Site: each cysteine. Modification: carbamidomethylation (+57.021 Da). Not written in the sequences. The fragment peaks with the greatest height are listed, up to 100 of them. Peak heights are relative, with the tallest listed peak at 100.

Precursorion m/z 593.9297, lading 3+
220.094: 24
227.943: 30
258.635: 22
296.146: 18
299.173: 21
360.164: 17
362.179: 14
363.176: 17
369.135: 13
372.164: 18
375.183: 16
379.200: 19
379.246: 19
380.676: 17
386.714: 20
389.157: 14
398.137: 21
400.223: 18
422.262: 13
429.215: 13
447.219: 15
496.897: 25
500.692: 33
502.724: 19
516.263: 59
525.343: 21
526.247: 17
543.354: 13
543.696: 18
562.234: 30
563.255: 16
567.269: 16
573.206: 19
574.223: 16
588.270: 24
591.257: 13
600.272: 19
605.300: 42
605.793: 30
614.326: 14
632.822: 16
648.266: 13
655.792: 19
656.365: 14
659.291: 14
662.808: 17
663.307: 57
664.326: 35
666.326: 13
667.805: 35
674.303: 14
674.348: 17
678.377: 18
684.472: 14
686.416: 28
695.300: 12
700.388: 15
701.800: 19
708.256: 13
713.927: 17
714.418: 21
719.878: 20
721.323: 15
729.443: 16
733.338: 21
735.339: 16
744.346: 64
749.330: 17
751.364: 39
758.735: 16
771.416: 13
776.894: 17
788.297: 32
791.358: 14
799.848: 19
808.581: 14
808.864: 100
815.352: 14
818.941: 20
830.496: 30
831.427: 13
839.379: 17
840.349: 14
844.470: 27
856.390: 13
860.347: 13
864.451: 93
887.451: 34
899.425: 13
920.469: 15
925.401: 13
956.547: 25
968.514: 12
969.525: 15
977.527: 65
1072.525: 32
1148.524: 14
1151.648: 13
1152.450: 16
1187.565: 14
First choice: YEYDHWDAAIHGFR
Conf.: 99%
PTMs: none; Chemical formula: C83H106N22O23; Mass error: -7.2 ppm; Bond coverage: 9 of 13; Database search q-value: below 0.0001; Organism: Homo sapiens; Precursor neutral mass: 1778.767 Da; Residues whose order the peaks leave open: W6-D7, A9-I10, G12-R14
Assigned peaks: 379.20 -> y3+, 516.26 -> y4+, 258.64 -> y4++, 700.39 -> y6+, 771.42 -> y7+, 1072.53 -> y9+, 605.30 -> y10++, 662.81 -> y11++, 744.35 -> y12++, 808.86 -> y13++, 708.26 -> b5+, 362.18 -> y3-NH3+, 735.34 -> y12-H2O++, 799.85 -> y13-H2O++, 588.27 -> precursor-NH3+++

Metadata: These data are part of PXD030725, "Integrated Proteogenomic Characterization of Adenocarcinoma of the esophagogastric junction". Organism: Homo sapiens. The peptides come from proteins digested with trypsin. Which instrument? autoflex.